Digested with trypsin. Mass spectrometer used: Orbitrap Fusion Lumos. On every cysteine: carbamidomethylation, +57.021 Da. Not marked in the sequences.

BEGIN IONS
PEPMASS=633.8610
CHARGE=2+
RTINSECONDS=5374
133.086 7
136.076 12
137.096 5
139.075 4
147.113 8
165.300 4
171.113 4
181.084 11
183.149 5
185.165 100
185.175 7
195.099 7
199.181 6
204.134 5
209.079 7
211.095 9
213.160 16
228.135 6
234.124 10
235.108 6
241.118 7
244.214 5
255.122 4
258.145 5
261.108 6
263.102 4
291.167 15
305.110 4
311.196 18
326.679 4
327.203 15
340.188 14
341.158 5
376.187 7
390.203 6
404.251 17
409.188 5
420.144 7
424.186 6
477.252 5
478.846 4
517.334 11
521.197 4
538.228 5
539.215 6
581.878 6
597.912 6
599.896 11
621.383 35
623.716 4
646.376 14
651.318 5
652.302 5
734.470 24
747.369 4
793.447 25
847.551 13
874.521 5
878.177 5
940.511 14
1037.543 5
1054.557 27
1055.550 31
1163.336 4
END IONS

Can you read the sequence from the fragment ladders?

With m/z 633.8610 and charge 2+, the precursor has a neutral mass of 1265.707 Da.

For the y series, read from the C-terminus and start from water plus a proton (19.018):
y1 147.113: +128.095 = K
y2 204.134: +57.021 = G
y3 291.167: +87.033 = S
y4 404.251: +113.084 = L/I
y5 517.334: +113.083 = L/I
y6 646.376: +129.042 = E
y7 793.447: +147.071 = F
y8 940.511: +147.064 = F
y9 1054.557: +114.046 = N
Subtracting the last y ion from MH+: 212.16 = a mass that would fit L/I + V

b series read N-terminus first; origin at a proton (1.007):
b2 213.160: +212.153 = a mass that would fit L/I + V
b3 327.203: +114.043 = N

These steps get as far as [212.153]NFFELLSGK, leaving the gaps open. L = Leu or Ile.

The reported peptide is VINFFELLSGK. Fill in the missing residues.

VI weighs 212.152, for the gap of 212.153.
Its calculated mass is 1265.702 Da, and the precursor gives 1265.707.

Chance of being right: 99%
Fragment annotation: y1 at 147.113; a2 at 185.165; y2 at 204.134; b2 at 213.160; int(IN) at 228.135; int(LSG) at 258.145; y3 at 291.167; b3 at 327.203; int(FEL) at 390.203; y4 at 404.251; int(NFF) at 409.188; int(FFE) at 424.186; y5 at 517.334; int(NFFE) at 538.228; y6 at 646.376; y7 at 793.447; y8 at 940.511; y9 at 1054.557